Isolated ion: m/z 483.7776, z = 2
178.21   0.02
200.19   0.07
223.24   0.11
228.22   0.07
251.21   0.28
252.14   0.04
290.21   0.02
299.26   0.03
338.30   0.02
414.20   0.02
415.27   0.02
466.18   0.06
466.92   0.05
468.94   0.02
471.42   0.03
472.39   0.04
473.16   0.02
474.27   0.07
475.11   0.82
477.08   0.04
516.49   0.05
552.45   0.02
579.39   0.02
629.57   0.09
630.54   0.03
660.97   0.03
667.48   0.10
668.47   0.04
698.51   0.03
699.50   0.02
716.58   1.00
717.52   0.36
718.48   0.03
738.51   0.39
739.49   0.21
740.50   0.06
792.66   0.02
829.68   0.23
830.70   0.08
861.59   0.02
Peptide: HLSIQNVR
Match confidence: firm
Molecular formula: C41H71N15O12
Monoisotopic mass: 965.5407 Da
Error: -0.0 ppm
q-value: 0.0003
Identified fragments:
  223.24 a2
  251.21 b2
  338.30 b3
  475.11 parent-H2O++
  516.49 y4
  579.39 b5
  629.57 y5
  630.54 y5 isotope
  698.51 y6-H2O
  716.58 y6
  717.52 y6 isotope
  792.66 b7
  829.68 y7
  830.70 y7 isotope

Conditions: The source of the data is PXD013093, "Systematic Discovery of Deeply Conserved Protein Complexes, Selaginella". Taxon: Selaginella moellendorffii. The sample: run type: fraction series; material: green tissue; extract: native protein extract, size exclusion chromatography; fraction: SEC fraction 04. Digestion was done with trypsin. The instrument used was Orbitrap Fusion Lumos. Expect fragment mass errors of up to 0.5 m/z.